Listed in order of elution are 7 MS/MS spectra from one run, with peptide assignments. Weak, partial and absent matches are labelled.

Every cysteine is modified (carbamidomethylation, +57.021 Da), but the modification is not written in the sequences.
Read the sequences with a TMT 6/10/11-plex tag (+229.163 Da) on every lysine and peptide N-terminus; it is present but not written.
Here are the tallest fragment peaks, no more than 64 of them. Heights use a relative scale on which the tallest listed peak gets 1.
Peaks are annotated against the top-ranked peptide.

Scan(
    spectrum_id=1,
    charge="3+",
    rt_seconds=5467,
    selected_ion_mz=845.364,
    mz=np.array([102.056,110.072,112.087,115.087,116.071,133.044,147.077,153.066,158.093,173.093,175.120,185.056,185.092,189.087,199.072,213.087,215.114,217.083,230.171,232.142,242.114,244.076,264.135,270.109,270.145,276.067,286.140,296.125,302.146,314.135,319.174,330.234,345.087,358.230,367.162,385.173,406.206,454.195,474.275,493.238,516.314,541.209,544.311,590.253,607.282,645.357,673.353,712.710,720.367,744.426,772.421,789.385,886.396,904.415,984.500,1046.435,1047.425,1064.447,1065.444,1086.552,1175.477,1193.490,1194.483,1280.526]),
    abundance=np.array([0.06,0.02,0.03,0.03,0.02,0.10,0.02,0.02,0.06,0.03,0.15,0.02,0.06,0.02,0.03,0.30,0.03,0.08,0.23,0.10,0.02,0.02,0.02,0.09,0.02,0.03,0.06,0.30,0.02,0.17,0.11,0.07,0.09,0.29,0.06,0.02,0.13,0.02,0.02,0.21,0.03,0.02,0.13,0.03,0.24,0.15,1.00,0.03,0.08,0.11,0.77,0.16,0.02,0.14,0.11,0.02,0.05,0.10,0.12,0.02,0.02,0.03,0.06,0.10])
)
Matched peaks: 175.120: y1, 232.142: y2, 319.174: y3, 406.206: y4, 493.238: y5, 607.282: y6, 720.367: y7, 358.230: b1, 544.311: b2, 673.353: b3, 772.421: b4, 984.500: b6, 158.093: y1-17, 215.114: y2-17, 302.146: y3-17, 590.253: y6-17, 789.385: y8-98, 904.415: y9-98, 1064.447: y10-98, 1193.490: y11-98, 1280.526: y12-98, 330.234: a1, 516.314: a2, 645.357: a3, 744.426: a4, 173.093: TA internal, 185.092: PD-28 internal, 189.087: DT-28 internal, 199.072: DT-18 internal, 213.087: PD internal, 217.083: DT internal, 276.067: CD internal, 296.125: PDT-18 internal, 314.135: PDT internal, 385.173: PDTA internal, 102.056: Imm-E, 112.087: Imm-R-17, 133.044: Imm-C(cam), 230.171: whole tag, 1065.444: y10-98 iso1
Top candidate: QWEVPDTASECDS[+79.9663]LNSSSGR
Confidence: confident
Also possible: none in contention
Modified residues: phosphorylation on S13 | Calculated mass: 2533.0631 Da | Protein's organism: Mus musculus | Observed mass: 2533.070 Da

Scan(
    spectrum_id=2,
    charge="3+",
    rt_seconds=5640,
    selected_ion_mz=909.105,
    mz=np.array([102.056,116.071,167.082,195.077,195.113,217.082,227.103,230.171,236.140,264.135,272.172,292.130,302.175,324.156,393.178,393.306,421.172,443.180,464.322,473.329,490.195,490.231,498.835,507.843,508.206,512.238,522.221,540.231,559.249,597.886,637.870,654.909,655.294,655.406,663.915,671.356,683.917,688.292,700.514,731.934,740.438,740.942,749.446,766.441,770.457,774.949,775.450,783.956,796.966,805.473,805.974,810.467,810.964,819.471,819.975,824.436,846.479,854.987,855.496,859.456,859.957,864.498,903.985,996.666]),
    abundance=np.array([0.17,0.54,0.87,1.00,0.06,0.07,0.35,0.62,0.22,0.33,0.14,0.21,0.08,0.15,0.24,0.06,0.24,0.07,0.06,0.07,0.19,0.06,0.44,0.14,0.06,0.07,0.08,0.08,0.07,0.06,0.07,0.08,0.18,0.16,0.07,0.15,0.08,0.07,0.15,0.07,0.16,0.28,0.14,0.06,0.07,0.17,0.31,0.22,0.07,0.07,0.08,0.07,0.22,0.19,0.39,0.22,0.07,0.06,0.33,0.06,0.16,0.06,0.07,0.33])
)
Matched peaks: 116.071: y1, 655.294: y6, 700.514: b2, 464.322: b5^2, 903.985: b14^2, 227.103: y2-18, 443.180: y4-18, 540.231: y5-18, 996.666: b6-98, 498.835: b6-98^2, 597.886: b8-98^2, 637.870: b8-18^2, 654.909: b9-98^2, 740.438: b11-98^2, 783.956: b12-98^2, 824.436: b12-17^2, 819.471: b13-98^2, 859.456: b13-18^2, 859.957: b13-17^2, 854.987: b14-98^2, 324.156: PPE internal, 102.056: Imm-E, 230.171: whole tag
Top candidate: LKLGGS[+79.9663]PTNGNSAAPS[+79.9663]PPESEP
Confidence: fairly confident
Also possible: none in contention
Modified residues: phosphorylation on S6 and phosphorylation on S16 | Calculated mass: 2724.2815 Da | Protein's organism: Mus musculus | Observed mass: 2724.293 Da

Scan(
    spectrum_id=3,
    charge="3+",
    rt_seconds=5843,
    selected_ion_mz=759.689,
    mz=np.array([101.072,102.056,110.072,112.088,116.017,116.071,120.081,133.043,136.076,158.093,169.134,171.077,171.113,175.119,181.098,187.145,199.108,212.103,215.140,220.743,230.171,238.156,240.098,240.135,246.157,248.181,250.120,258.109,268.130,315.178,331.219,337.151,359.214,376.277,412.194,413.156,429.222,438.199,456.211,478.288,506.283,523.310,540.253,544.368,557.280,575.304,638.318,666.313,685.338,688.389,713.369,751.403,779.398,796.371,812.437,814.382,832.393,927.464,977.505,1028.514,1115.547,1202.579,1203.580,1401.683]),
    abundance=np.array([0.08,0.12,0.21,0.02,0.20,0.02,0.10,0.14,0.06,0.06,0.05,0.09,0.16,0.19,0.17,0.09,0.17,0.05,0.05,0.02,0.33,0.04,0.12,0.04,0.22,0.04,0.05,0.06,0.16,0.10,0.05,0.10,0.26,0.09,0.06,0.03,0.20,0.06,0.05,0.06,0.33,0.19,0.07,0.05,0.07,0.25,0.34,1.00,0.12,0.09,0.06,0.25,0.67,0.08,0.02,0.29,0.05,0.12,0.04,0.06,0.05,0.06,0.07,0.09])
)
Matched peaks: 175.119: y1, 246.157: y2, 413.156: y3, 359.214: b1, 506.283: b2, 666.313: b3, 779.398: b4, 977.505: b6, 158.093: y1-17, 315.178: y3-98, 429.222: y4-98, 557.280: y5-98, 685.338: y6-98, 814.382: y7-98, 927.464: y8-98, 1028.514: y9-98, 1115.547: y10-98, 1202.579: y11-98, 331.219: a1, 478.288: a2, 638.318: a3, 751.403: a4, 171.113: PT-28 internal, 181.098: PT-18 internal, 187.145: TI-28 internal, 199.108: PT internal, 215.140: TI internal, 240.098: EQ-18 internal, 258.109: EQ internal, 101.072: Imm-Q, 102.056: Imm-E, 112.088: Imm-R-17, 120.081: Imm-F, 133.043: Imm-C(cam), 230.171: whole tag, 1203.580: y11-98 iso1
Top candidate: EFCIPTSSTIEQQNS[+79.9663]AR
Confidence: confident
Also possible: none in contention
Modified residues: phosphorylation on S15 | Calculated mass: 2276.0347 Da | Observed mass: 2276.045 Da

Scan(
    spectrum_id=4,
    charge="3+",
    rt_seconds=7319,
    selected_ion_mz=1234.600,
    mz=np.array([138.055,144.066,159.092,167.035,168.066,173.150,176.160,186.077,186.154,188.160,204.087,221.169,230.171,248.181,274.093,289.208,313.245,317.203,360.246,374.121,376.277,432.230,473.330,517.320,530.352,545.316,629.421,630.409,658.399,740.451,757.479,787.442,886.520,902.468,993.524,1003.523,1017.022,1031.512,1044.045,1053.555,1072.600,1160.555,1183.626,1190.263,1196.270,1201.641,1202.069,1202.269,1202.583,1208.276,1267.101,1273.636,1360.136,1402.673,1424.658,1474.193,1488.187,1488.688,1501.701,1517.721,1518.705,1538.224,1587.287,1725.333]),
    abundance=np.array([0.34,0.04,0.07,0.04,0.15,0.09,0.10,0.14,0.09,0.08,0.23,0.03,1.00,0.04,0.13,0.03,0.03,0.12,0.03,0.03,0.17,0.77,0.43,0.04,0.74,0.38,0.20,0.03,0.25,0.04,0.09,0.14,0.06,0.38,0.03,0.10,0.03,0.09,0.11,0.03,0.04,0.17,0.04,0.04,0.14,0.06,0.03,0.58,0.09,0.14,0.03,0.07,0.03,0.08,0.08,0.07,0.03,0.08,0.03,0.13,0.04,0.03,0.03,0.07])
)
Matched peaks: 376.277: y1, 473.330: y2, 530.352: y3, 629.421: y4, 757.479: y5, 886.520: y6, 1072.600: y7, 1201.641: y8, 317.203: b1, 432.230: b2, 545.316: b3, 658.399: b4, 787.442: b5, 902.468: b6, 1031.512: b7, 1160.555: b8, 1273.636: b9, 1402.673: b10, 1517.721: b11, 1017.022: b14^2, 740.451: y5-17, 1183.626: y8-18, 993.524: y14-98^2, 1044.045: y15-98^2, 1202.069: b18-98^2, 1488.187: b22-98^2, 289.208: a1, 517.320: a3, 630.409: a4, 1003.523: a7, 374.121: EDE internal, 159.092: Imm-W, 230.171: whole tag, 1488.688: b22-98^2 iso1
Top candidate: SDLIEDEELEDTGKGS[+79.9663]EDEWEQVGPK
Confidence: confident
Also possible: none in contention
Modified residues: phosphorylation on S16 | Calculated mass: 3700.7489 Da | Protein's organism: Mus musculus | Observed mass: 3700.778 Da

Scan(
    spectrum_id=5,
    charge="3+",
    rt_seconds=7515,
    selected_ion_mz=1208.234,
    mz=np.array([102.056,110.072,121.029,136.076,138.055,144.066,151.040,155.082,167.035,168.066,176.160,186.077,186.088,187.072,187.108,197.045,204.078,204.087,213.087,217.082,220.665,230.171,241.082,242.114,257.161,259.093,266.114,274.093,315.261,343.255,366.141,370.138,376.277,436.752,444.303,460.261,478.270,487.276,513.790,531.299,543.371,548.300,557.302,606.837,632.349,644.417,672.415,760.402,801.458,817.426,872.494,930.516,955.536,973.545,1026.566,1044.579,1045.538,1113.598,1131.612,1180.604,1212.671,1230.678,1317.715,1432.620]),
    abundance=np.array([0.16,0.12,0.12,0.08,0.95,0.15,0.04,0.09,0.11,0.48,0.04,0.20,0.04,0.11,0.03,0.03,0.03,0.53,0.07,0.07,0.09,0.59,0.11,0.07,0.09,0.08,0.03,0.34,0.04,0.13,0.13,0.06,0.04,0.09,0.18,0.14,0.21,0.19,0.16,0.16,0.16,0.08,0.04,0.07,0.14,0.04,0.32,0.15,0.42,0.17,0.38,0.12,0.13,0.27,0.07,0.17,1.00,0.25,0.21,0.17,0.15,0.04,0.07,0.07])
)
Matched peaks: 343.255: b1, 444.303: b2, 543.371: b3, 672.415: b4, 801.458: b5, 872.494: b6, 973.545: b7, 1044.579: b8, 1131.612: b9, 1230.678: b10, 1317.715: b11, 187.072: y2-18, 955.536: b7-18, 1026.566: b8-18, 1113.598: b9-18, 1212.671: b10-18, 315.261: a1, 644.417: a4, 102.056: Imm-E, 230.171: whole tag
Top candidate: LTVEEATASVSEGGGLQGITM[+15.9949]KDS[+79.9663]DEEEEG
Confidence: tentative
Also possible: LTVEEATASVSEGGGLQGIT[+79.9663]M[+15.9949]KDSDEEEEG [doubtful]
Protein's organism: Mus musculus | Observed mass: 3621.680 Da

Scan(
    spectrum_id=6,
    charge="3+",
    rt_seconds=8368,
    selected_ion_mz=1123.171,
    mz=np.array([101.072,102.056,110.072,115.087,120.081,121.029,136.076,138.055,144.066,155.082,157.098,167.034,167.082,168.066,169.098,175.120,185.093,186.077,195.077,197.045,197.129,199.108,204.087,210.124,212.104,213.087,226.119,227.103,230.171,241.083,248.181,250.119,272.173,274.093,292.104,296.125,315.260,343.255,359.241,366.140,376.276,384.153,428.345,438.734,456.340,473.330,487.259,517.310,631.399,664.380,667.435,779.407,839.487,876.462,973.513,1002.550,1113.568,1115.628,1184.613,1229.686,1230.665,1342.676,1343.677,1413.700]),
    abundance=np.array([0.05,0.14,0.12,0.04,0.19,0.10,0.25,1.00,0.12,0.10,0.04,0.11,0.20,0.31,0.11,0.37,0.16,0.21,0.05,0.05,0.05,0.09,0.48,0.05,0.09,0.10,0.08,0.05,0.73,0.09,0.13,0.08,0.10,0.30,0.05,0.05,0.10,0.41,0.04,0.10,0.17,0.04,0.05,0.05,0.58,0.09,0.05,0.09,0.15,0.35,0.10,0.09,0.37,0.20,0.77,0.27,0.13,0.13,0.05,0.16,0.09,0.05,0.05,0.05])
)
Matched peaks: 175.120: y1, 359.241: y3, 517.310: y5, 664.380: y6, 779.407: y7, 876.462: y8, 438.734: y8^2, 973.513: y9, 487.259: y9^2, 343.255: b1, 456.340: b2, 667.435: b4, 839.487: b6, 1002.550: b7, 1115.628: b8, 1229.686: b9, 1113.568: y11-98, 1184.613: y12-98, 1342.676: y14-98, 315.260: a1, 428.345: a2, 157.098: PS-28 internal, 167.082: PS-18 internal, 185.093: PS internal, 212.104: PN internal, 213.087: PD internal, 384.153: PNGD internal, 102.056: Imm-E, 120.081: Imm-F, 136.076: Imm-Y, 230.171: whole tag, 1343.677: y14-98 iso1
Top candidate: LLPNGDYLNM[+15.9949]S[+79.9663]PSEAGTAGT[+79.9663]PPDFSAALR
Confidence: leaning
Also possible: LLPNGDYLNM[+15.9949]SPS[+79.9663]EAGTAGT[+79.9663]PPDFSAALR [doubtful]
Protein's organism: Mus musculus | Observed mass: 3366.491 Da

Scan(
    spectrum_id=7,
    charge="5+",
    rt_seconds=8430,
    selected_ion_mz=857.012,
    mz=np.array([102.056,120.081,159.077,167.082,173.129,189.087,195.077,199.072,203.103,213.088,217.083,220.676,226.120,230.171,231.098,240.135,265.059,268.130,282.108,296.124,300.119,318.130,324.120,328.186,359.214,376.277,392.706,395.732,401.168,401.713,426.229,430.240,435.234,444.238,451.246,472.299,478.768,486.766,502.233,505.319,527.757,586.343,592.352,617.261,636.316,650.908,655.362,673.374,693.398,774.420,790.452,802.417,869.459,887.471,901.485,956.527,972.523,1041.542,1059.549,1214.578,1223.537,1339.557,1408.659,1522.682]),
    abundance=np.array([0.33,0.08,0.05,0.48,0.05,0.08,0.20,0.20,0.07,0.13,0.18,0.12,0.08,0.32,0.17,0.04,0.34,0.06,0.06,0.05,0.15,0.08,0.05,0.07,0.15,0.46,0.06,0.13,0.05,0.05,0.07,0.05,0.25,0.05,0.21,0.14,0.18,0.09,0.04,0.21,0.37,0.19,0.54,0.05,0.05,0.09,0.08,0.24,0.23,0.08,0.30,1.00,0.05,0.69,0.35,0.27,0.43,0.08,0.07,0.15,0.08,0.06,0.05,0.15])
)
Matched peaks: 376.277: y1, 505.319: y2, 592.352: y3, 693.398: y4, 790.452: y5, 395.732: y5^2, 527.757: y7^2, 359.214: b1, 472.299: b2, 586.343: b3, 673.374: b4, 802.417: b5, 901.485: b6, 972.523: b7, 1059.549: b8, 430.240: y6-98^2, 956.527: y7-98, 478.768: y7-98^2, 655.362: b4-18, 1041.542: b8-18, 774.420: a5, 159.077: AS internal, 189.087: ST internal, 199.072: SE-18 internal, 203.103: ET-28 internal, 213.088: ET-18 internal, 217.083: SE internal, 226.120: PQ internal, 231.098: ET internal, 265.059: PS[+79.9663] internal, 300.119: SET-18 internal, 318.130: SET internal, 502.233: PQFE internal, 617.261: PQFED internal, 102.056: Imm-E, 120.081: Imm-F, 230.171: whole tag
Top candidate: ELNSEVASETESTVDSEFSRPQFEDLAPS[+79.9663]PTSEK
Confidence: fairly confident
Also possible: none in contention
Modified residues: phosphorylation on S29 | Calculated mass: 4279.9939 Da | Protein's organism: Mus musculus | Observed mass: 4280.024 Da

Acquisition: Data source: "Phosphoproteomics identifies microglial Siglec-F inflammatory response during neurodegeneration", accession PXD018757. The analysed material came from Mus musculus. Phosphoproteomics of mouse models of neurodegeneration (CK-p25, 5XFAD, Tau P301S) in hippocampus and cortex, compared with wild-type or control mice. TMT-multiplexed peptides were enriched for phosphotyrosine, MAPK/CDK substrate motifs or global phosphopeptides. Recorded for this sample: method: TMT labelled, phosphopeptide enrichment, LC-MS/MS. Protease used: trypsin. The method of fragmentation was HCD.